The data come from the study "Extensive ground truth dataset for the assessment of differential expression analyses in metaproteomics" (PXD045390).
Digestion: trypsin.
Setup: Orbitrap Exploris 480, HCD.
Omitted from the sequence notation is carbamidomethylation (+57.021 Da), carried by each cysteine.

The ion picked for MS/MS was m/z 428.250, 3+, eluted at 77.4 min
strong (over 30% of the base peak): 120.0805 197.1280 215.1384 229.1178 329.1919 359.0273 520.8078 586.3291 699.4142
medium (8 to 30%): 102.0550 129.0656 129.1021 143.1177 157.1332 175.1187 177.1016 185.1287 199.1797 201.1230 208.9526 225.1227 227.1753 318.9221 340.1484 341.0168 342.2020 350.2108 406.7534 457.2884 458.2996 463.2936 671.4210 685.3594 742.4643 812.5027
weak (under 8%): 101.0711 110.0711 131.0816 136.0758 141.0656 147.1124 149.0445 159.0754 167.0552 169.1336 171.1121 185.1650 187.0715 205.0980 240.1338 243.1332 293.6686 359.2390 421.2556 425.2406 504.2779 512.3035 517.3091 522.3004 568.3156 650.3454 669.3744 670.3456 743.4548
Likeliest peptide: EIDLLLEKPGR - 99%
PTMs: none | Formula: C57H99N15O18 | Matched intensity: 38% | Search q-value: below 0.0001 | Measured neutral mass: 1281.728 Da
Labelled peaks:
102.0550 → a_1
175.1187 → y_1
215.1384 → a_2
225.1227 → b_2-H2O
243.1332 → b_2
293.6686 → y_5++
329.1919 → y_3
340.1484 → b_3-H2O
342.2020 → int(IDL)
350.2108 → y_6++
406.7534 → y_7++
457.2884 → y_4
463.2936 → y_8++
520.8078 → y_9++
568.3156 → y_5-H2O
586.3291 → y_5
699.4142 → y_6
812.5027 → y_7